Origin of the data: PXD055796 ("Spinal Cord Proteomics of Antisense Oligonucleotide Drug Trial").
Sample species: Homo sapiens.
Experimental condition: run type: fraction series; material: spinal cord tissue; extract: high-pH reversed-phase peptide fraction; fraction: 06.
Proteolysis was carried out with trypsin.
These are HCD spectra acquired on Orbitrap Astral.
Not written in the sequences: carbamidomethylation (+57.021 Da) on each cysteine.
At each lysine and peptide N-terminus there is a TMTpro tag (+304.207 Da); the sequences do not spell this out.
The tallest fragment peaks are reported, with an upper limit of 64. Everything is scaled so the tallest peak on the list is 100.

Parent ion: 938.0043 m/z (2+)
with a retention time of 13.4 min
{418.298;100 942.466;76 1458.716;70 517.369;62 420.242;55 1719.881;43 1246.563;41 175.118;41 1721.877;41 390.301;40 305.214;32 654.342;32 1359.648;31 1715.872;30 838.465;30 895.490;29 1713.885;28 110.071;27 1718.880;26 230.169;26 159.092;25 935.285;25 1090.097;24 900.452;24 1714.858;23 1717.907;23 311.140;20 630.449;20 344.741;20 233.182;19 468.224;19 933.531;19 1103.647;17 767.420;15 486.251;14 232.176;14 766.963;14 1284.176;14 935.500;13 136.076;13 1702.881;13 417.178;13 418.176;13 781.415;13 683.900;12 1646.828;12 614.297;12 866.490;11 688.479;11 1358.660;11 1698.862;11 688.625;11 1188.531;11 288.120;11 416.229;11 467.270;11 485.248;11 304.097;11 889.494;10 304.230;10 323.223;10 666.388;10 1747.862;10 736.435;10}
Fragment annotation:
mz,ion
418.30,b1
942.47,y8
517.37,b2
175.12,y1
390.30,a1
305.21,tag ion
630.45,b3
468.22,y3-NH3
933.53,b6
1103.65,b8
136.08,immonium Y
417.18,internal-IGMD
614.30,y4
1358.66,y12
1188.53,y10
288.12,internal-ASE
485.25,y3
304.10,internal-GMD
Likeliest peptide: IVIGMDVAASEFYR
P(correct): 0.99
Alternative assignments: none
Molecular formula: C79[13C]7H136N18[15N]2O24S; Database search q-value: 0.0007; Precursor neutral mass: 1873.994 Da; Residues whose order the peaks leave open: M5-D6, V7-A8, A9-S10, F12-Y13